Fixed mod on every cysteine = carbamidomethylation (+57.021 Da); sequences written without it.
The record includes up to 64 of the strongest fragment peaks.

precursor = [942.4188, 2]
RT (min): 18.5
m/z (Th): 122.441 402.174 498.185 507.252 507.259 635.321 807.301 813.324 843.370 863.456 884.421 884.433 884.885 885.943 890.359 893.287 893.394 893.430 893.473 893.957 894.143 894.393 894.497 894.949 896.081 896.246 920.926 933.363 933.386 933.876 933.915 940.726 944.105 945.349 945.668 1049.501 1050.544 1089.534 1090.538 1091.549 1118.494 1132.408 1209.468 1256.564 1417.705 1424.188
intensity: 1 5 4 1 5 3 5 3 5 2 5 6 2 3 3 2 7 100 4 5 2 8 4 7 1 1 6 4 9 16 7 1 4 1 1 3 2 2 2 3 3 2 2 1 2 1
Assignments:
894.393	y7
843.370	b7
1118.494	b9
893.430	parent-H3PO4++
933.915	parent-NH3++
Putative IDs: {"IHT[+79.9663]GEKPFQCNKCGK": "tentative"}

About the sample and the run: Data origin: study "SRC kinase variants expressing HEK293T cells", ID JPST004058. Organism of origin: Homo sapiens. Recorded for this sample: strain: HEK293T; material: cell lysate; extract: TiO2 phosphopeptide enrichment. Proteins were proteolysed with trypsin.